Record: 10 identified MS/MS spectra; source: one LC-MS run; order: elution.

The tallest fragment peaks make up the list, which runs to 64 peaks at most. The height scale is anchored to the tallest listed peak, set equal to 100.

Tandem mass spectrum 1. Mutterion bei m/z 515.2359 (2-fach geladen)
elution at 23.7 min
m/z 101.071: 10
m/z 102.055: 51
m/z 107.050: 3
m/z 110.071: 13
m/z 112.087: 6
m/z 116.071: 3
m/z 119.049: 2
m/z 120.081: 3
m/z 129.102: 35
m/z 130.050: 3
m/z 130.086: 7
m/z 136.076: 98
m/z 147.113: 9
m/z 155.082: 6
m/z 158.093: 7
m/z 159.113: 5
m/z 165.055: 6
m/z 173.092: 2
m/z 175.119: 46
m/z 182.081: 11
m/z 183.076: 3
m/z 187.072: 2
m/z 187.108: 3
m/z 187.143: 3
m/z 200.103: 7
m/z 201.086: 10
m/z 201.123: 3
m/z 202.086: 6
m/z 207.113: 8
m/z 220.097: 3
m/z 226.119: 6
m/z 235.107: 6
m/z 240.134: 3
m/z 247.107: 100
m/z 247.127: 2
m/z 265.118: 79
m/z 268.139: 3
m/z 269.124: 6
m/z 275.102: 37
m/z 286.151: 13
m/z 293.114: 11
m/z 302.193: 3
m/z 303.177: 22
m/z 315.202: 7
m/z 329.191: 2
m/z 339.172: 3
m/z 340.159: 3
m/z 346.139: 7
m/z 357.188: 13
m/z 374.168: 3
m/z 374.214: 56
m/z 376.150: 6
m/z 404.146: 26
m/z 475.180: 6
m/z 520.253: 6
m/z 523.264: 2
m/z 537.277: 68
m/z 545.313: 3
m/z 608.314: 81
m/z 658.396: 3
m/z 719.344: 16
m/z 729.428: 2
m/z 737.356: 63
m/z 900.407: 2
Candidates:
1. EYEAYAQR, very high, 99%
Chemical formula: C45H64N12O16
Order not fixed by the main ion series: E1-Y2
What each peak is: [(101.071, "immonium Q"), (102.055, "a1"), (112.087, "immonium R-NH3"), (136.076, "immonium Y"), (158.093, "y1-NH3"), (173.092, "internal-EA-CO"), (175.119, "y1"), (183.076, "internal-EA-H2O"), (200.103, "internal-AQ"), (201.086, "internal-EA"), (207.113, "internal-AY-CO"), (235.107, "internal-AY"), (265.118, "a2"), (275.102, "b2-H2O"), (286.151, "y2-NH3"), (293.114, "b2"), (303.177, "y2"), (357.188, "y3-NH3"), (374.214, "y3"), (404.146, "b3-H2O"), (475.180, "b4-H2O"), (520.253, "y4-NH3"), (537.277, "y4"), (608.314, "y5"), (719.344, "y6-H2O"), (737.356, "y6")]

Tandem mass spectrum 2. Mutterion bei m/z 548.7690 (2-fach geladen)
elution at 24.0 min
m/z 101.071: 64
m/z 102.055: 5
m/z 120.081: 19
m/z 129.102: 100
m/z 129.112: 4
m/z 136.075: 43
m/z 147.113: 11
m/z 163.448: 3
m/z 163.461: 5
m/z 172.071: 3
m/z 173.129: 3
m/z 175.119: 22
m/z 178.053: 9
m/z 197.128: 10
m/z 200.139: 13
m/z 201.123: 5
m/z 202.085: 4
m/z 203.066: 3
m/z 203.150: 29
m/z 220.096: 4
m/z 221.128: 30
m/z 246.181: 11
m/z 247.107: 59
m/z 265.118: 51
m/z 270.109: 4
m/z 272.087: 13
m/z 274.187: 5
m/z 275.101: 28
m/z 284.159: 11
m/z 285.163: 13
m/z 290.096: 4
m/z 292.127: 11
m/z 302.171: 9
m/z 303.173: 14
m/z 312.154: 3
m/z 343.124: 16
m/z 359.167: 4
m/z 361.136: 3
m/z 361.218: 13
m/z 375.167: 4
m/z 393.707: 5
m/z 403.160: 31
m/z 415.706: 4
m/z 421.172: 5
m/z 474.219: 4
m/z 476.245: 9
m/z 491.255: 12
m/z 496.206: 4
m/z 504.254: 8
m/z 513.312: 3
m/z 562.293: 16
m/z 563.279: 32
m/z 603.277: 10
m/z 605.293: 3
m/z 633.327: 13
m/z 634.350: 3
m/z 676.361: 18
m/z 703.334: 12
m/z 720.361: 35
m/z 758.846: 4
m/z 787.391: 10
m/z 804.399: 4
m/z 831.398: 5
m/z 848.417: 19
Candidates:
1. TFQSAASSAAR, high, 90%
Chemical formula: C45H73N15O17
Order not fixed by the main ion series: T1-F2, S7-A10
What each peak is: [(101.071, "immonium Q"), (120.081, "immonium F"), (129.112, "immonium R"), (175.119, "y1"), (221.128, "a2"), (359.167, "b3-H2O"), (415.706, "y9-H2O^2"), (491.255, "y5"), (562.293, "y6"), (633.327, "y7"), (703.334, "y8-NH3"), (720.361, "y8"), (831.398, "y9-NH3"), (848.417, "y9")]

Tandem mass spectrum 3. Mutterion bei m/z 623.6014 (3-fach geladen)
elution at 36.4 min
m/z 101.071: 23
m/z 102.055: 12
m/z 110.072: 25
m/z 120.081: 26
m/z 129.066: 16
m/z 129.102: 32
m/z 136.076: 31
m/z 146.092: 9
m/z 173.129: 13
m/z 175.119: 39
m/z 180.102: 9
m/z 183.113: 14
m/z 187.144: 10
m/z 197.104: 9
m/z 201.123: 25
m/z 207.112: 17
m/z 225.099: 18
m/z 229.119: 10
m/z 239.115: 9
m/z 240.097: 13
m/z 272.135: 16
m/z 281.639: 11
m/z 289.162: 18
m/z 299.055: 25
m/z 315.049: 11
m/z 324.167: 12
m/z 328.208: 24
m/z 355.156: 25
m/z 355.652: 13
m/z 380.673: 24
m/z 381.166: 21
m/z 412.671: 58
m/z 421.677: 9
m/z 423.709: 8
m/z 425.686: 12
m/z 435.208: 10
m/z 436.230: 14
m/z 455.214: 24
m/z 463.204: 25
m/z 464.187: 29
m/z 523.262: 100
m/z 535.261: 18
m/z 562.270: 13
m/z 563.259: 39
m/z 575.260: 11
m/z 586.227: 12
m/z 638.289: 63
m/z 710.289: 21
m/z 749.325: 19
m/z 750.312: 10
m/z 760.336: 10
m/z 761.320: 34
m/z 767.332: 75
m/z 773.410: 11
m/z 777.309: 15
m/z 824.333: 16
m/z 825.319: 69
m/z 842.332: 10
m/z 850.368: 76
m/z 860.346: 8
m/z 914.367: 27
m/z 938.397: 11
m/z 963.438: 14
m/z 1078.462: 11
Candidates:
1. QQSHVM[Oxidation]DIM[Oxidation]EDSFNR, very high, 99%
Chemical formula: C75H117N23O29S2
Order not fixed by the main ion series: Q1-D7
What each peak is: [(101.071, "a1"), (102.055, "immonium E"), (110.072, "immonium H"), (120.081, "immonium F"), (175.119, "y1"), (197.104, "internal-SH-CO"), (201.123, "internal-DI-CO"), (225.099, "internal-SH"), (229.119, "internal-DI"), (239.115, "b2-H2O"), (240.097, "b2-NH3"), (272.135, "y2-NH3"), (281.639, "b5-H2O^2"), (289.162, "y2"), (324.167, "internal-SHV"), (355.156, "b6-H2O^2"), (355.652, "b6-NH3^2"), (412.671, "b7-H2O^2"), (421.677, "b7^2"), (436.230, "y3"), (463.204, "b4-H2O"), (464.187, "b4-NH3"), (523.262, "y4"), (562.270, "b5-H2O"), (563.259, "b5-NH3"), (638.289, "y5"), (710.289, "b6-NH3"), (749.325, "y6-H2O"), (750.312, "y6-NH3"), (767.332, "y6"), (824.333, "b7-H2O"), (825.319, "b7-NH3"), (850.368, "y7-CH4SO"), (914.367, "y7"), (938.397, "b8-NH3")]

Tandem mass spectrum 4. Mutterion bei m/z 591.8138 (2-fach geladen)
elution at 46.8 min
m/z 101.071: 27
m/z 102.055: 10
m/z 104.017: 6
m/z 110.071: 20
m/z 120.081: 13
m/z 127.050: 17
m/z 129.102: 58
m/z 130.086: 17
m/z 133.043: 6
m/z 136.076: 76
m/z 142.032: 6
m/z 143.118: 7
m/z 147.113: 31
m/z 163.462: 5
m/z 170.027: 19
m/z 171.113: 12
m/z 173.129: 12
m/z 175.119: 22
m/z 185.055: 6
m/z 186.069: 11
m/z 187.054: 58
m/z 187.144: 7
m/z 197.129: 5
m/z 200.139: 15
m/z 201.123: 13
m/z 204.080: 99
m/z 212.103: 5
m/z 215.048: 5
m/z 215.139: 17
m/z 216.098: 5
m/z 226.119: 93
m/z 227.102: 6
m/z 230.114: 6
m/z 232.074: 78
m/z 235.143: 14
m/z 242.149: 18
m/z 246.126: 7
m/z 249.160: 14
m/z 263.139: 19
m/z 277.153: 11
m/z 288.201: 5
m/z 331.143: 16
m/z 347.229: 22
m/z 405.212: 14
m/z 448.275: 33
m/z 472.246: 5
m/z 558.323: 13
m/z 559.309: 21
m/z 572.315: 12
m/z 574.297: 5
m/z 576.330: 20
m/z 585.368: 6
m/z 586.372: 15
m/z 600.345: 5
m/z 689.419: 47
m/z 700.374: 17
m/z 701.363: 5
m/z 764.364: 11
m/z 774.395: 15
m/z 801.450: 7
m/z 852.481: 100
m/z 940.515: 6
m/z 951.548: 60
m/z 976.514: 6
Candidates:
1. GC[+71.0371]VYLQTSLK, high, 90%
What each peak is: [(101.071, "immonium Q"), (129.102, "y1-H2O"), (130.086, "y1-NH3"), (136.076, "immonium Y"), (147.113, "y1"), (173.129, "internal-SL-CO"), (201.123, "internal-SL"), (204.080, "a2"), (212.103, "internal-QT-H2O"), (230.114, "internal-QT"), (232.074, "b2"), (235.143, "internal-VY-CO"), (242.149, "internal-LQ"), (249.160, "internal-YL-CO"), (263.139, "internal-VY"), (277.153, "internal-YL"), (331.143, "b3"), (347.229, "y3"), (405.212, "internal-YLQ"), (448.275, "y4"), (558.323, "y5-H2O"), (559.309, "y5-NH3"), (576.330, "y5"), (689.419, "y6"), (852.481, "y7"), (951.548, "y8")]

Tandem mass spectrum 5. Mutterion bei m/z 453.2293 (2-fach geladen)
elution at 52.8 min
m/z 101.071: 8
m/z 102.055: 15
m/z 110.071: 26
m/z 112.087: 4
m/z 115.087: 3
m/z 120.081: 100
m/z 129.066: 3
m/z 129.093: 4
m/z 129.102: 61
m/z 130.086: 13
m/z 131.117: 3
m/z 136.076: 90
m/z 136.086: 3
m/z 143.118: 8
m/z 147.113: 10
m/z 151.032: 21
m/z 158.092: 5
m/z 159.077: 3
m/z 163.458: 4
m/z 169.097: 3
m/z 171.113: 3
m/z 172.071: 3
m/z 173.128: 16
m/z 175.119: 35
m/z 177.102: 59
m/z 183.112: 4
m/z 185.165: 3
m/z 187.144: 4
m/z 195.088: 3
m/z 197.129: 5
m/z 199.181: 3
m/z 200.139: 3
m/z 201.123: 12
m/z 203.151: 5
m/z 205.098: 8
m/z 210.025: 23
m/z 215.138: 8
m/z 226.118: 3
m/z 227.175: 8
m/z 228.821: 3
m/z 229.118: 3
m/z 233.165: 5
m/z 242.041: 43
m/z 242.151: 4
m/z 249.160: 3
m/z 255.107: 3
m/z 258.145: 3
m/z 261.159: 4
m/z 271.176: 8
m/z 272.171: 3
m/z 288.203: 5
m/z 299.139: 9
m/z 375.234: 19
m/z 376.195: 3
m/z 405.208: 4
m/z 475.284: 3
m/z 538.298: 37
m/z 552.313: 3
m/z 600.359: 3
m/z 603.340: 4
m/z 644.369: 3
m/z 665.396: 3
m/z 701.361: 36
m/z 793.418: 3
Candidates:
1. GFYYSLR, high, 95%
Chemical formula: C44H60N10O11
Order not fixed by the main ion series: G1-F2
What each peak is: [(112.087, "immonium R-NH3"), (120.081, "immonium F"), (136.076, "immonium Y"), (158.092, "y1-NH3"), (173.128, "internal-SL-CO"), (175.119, "y1"), (177.102, "a2"), (183.112, "internal-SL-H2O"), (201.123, "internal-SL"), (205.098, "b2"), (271.176, "y2-NH3"), (288.203, "y2"), (375.234, "y3"), (538.298, "y4"), (701.361, "y5")]

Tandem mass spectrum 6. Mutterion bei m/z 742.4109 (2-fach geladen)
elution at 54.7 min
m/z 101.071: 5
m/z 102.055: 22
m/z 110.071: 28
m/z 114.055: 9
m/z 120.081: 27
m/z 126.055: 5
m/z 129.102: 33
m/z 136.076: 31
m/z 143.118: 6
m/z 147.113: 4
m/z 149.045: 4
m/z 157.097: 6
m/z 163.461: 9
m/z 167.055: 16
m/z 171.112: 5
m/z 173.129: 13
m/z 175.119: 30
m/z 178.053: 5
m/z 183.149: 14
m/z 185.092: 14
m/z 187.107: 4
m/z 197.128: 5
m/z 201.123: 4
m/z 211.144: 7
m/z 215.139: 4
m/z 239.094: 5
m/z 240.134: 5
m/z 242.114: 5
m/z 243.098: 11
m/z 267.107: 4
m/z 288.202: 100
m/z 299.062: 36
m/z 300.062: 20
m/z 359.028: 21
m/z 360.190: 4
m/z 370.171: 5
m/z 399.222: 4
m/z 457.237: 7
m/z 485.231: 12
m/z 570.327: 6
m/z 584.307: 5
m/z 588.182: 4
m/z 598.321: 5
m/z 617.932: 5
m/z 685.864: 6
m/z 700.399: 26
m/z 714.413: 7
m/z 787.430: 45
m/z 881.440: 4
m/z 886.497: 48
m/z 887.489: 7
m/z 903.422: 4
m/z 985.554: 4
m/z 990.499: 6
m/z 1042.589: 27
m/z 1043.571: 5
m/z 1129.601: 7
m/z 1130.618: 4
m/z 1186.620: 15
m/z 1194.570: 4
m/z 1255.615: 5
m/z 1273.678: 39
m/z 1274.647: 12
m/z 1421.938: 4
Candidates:
1. LPSGSGVVSPTVDIR, very high, 99%
Chemical formula: C64H110N18O22
Order not fixed by the main ion series: S3-S5, P10-D13
What each peak is: [(129.102, "internal-GV-CO"), (157.097, "internal-GV"), (173.129, "internal-TV-CO"), (175.119, "y1"), (183.149, "a2"), (185.092, "internal-PS"), (187.107, "internal-VS"), (201.123, "internal-TV"), (211.144, "b2"), (242.114, "internal-PSG"), (288.202, "y2"), (485.231, "internal-PSGSGV"), (570.327, "a7"), (598.321, "b7"), (685.864, "y14^2"), (700.399, "y6"), (787.430, "y7"), (886.497, "y8"), (985.554, "y9"), (1042.589, "y10"), (1273.678, "y13")]

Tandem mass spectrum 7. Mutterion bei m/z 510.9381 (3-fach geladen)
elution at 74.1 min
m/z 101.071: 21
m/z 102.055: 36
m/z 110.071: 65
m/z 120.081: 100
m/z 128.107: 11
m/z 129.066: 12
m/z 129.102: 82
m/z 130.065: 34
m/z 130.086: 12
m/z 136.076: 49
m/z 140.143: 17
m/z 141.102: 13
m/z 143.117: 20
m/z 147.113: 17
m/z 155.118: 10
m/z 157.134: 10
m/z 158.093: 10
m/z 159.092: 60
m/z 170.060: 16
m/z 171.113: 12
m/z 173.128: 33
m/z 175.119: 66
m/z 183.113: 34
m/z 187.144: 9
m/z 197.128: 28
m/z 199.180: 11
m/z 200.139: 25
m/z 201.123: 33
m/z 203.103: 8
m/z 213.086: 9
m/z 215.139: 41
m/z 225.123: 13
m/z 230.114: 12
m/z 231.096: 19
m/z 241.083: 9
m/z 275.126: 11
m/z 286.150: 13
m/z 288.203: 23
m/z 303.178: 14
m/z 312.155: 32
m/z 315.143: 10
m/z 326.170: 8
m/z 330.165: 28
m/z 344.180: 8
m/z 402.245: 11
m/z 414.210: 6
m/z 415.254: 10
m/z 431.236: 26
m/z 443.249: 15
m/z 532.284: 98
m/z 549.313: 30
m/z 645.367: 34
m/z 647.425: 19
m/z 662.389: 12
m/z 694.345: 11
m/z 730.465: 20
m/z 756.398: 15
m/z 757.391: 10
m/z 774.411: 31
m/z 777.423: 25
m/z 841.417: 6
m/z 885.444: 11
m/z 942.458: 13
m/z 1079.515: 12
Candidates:
1. VTEIWQELTQQR, very high, 99%
Chemical formula: C67H107N19O22
Order not fixed by the main ion series: V1-T2, W5-Q6
What each peak is: [(101.071, "immonium Q"), (102.055, "immonium E"), (158.093, "y1-NH3"), (159.092, "immonium W"), (173.128, "a2"), (175.119, "y1"), (183.113, "b2-H2O"), (201.123, "b2"), (286.150, "y2-NH3"), (303.178, "y2"), (312.155, "b3-H2O"), (326.170, "internal-TEI-H2O"), (330.165, "b3"), (344.180, "internal-TEI"), (414.210, "y3-NH3"), (415.254, "a4"), (431.236, "y3"), (443.249, "b4"), (532.284, "y4"), (645.367, "y5"), (756.398, "y6-H2O"), (757.391, "b6"), (774.411, "y6"), (885.444, "y7-NH3")]

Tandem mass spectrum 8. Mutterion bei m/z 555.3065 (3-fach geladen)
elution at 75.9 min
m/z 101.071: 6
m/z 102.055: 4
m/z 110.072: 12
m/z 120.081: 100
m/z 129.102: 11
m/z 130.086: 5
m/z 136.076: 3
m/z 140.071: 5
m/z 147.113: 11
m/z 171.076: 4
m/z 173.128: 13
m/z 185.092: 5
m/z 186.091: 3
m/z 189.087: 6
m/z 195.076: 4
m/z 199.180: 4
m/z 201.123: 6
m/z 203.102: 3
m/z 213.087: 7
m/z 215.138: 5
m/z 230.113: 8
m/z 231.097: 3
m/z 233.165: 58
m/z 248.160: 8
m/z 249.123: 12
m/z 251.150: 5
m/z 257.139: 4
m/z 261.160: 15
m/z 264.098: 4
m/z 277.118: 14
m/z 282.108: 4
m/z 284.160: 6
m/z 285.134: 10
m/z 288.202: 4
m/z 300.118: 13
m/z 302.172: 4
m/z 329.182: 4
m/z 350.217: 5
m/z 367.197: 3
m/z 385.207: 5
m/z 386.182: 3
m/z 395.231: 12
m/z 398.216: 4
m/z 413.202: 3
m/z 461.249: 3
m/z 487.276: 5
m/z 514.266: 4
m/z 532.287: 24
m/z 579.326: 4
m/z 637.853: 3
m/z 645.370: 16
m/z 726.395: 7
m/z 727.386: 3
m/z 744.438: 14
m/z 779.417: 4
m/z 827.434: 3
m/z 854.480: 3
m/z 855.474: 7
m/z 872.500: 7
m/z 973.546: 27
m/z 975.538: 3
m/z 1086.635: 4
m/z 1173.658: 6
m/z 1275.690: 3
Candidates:
1. LFETSITQVLHFTK, very high, 99%
Chemical formula: C78H122N18O22
Order not fixed by the main ion series: L1-F2
What each peak is: [(101.071, "immonium Q"), (102.055, "immonium E"), (110.072, "immonium H"), (120.081, "immonium F"), (129.102, "y1-H2O"), (130.086, "y1-NH3"), (147.113, "y1"), (171.076, "internal-TS-H2O"), (173.128, "internal-SI-CO"), (189.087, "internal-TS"), (201.123, "internal-SI"), (203.102, "internal-ET-CO"), (213.087, "internal-ET-H2O"), (215.138, "internal-IT"), (230.113, "internal-TQ"), (231.097, "internal-ET"), (233.165, "a2"), (248.160, "y2"), (249.123, "internal-FT"), (251.150, "internal-LH"), (257.139, "internal-HF-CO"), (261.160, "b2"), (277.118, "internal-FE"), (284.160, "internal-TSI-H2O"), (285.134, "internal-HF"), (302.172, "internal-TSI"), (329.182, "internal-TQV"), (350.217, "internal-VLH"), (386.182, "internal-HFT"), (395.231, "y3"), (398.216, "internal-LHF"), (487.276, "y8^2"), (532.287, "y4"), (637.853, "y11^2"), (645.370, "y5"), (744.438, "y6"), (854.480, "y7-H2O"), (855.474, "y7-NH3"), (872.500, "y7"), (973.546, "y8"), (1086.635, "y9"), (1173.658, "y10")]

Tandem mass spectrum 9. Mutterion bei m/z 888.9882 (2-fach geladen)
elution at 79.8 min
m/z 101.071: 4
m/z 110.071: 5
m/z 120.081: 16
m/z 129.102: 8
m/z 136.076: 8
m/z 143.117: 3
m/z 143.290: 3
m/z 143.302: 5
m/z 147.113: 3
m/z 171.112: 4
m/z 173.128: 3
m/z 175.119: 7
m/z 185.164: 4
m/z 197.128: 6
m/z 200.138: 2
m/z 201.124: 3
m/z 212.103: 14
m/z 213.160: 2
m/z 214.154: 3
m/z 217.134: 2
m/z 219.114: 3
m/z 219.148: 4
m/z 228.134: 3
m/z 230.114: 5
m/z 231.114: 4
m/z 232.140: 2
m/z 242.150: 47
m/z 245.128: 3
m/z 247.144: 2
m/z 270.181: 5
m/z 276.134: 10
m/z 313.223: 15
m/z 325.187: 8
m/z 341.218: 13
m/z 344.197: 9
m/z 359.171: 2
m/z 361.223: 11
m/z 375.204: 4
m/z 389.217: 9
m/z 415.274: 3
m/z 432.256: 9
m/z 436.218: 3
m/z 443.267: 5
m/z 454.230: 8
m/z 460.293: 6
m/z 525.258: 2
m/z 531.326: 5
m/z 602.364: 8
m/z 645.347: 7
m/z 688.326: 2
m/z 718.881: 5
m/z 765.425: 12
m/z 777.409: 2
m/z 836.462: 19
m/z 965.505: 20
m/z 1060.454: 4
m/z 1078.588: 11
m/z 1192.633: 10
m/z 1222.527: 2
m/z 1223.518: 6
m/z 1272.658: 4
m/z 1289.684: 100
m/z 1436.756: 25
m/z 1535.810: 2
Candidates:
1. AGLVFPNLEAYAVSLGR, very high, 99%
Chemical formula: C82H129N21O23
Order not fixed by the main ion series: A1-L3, S14-L15
What each peak is: [(101.071, "a2"), (120.081, "immonium F"), (136.076, "immonium Y"), (143.117, "internal-GL-CO"), (171.112, "internal-GL"), (173.128, "internal-SL-CO"), (175.119, "y1"), (185.164, "internal-LV-CO"), (200.138, "internal-NL-CO"), (201.124, "internal-SL"), (212.103, "internal-PN"), (213.160, "internal-LV"), (214.154, "a3"), (217.134, "internal-FP-CO"), (219.148, "internal-VF-CO"), (228.134, "internal-NL"), (232.140, "y2"), (242.150, "b3"), (245.128, "internal-FP"), (247.144, "internal-VF"), (270.181, "internal-GLV"), (313.223, "a4"), (325.187, "internal-PNL"), (341.218, "b4"), (344.197, "internal-VFP"), (359.171, "internal-FPN"), (432.256, "y4"), (454.230, "internal-PNLE"), (531.326, "y5"), (602.364, "y6"), (645.347, "y12^2"), (688.326, "internal-PNLEAY"), (718.881, "y13^2"), (765.425, "y7"), (836.462, "y8"), (965.505, "y9"), (1078.588, "y10"), (1192.633, "y11"), (1272.658, "y12-NH3"), (1289.684, "y12"), (1436.756, "y13"), (1535.810, "y14")]

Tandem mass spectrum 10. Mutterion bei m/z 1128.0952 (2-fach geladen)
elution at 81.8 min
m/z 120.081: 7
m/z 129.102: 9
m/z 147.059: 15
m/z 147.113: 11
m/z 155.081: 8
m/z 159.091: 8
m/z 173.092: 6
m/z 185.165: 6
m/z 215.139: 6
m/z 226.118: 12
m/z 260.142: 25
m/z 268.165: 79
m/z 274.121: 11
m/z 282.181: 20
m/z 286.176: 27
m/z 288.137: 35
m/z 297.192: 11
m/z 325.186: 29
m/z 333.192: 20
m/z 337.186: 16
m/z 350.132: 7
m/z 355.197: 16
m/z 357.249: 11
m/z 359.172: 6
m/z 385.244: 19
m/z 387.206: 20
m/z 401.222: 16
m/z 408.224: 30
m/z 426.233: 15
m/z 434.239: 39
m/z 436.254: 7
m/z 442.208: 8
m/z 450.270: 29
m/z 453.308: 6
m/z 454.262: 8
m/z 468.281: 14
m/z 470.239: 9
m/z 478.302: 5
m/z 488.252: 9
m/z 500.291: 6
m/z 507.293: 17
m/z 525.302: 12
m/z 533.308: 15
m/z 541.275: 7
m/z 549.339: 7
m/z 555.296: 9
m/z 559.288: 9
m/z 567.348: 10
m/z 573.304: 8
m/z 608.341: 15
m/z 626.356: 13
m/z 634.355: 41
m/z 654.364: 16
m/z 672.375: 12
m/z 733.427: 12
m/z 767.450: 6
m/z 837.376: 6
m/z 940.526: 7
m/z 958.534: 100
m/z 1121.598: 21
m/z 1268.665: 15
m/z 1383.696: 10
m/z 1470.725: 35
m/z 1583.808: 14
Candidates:
1. ATLVC[+71.0371]LISDFYPGAVTVTWK, high, 90%
What each peak is: [(120.081, "immonium F"), (129.102, "y1-H2O"), (147.113, "y1"), (155.081, "b2-H2O"), (159.091, "immonium W"), (173.092, "b2"), (215.139, "internal-TL"), (226.118, "internal-PGA"), (260.142, "internal-C[+71.0371]L-CO"), (268.165, "b3-H2O"), (274.121, "internal-VC[+71.0371]"), (286.176, "b3"), (288.137, "internal-C[+71.0371]L"), (325.186, "internal-PGAV"), (333.192, "y2"), (350.132, "internal-SDF"), (357.249, "a4"), (385.244, "b4"), (387.206, "internal-LVC[+71.0371]"), (401.222, "internal-C[+71.0371]LI"), (426.233, "internal-PGAVT"), (434.239, "y3"), (488.252, "internal-TLVC[+71.0371]"), (500.291, "internal-LVC[+71.0371]L"), (525.302, "internal-PGAVTV"), (533.308, "y4"), (541.275, "b5-H2O"), (559.288, "b5"), (634.355, "y5"), (654.364, "b6-H2O"), (672.375, "b6"), (733.427, "y6"), (767.450, "b7-H2O"), (940.526, "y9-H2O"), (958.534, "y9"), (1121.598, "y10"), (1268.665, "y11"), (1383.696, "y12"), (1470.725, "y13"), (1583.808, "y14")]

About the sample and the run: Organism: Sus scrofa domesticus. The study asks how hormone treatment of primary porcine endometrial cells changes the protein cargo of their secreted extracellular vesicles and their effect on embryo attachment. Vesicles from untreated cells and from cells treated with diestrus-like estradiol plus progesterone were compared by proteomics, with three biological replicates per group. EVs isolated from serum-free conditioned medium of primary endometrial cells; proteins separated by 12.5% SDS-PAGE, in-gel trypsin digestion; nano-RP C18 LC (100 min gradient) on Q Exactive Plus, DDA; emPAI quantification. Sample details: strain: primary endometrial cells; material: extracellular vesicles from cell culture medium; medium: DMEM without fetal bovine serum. Proteins were subjected to digestion with trypsin.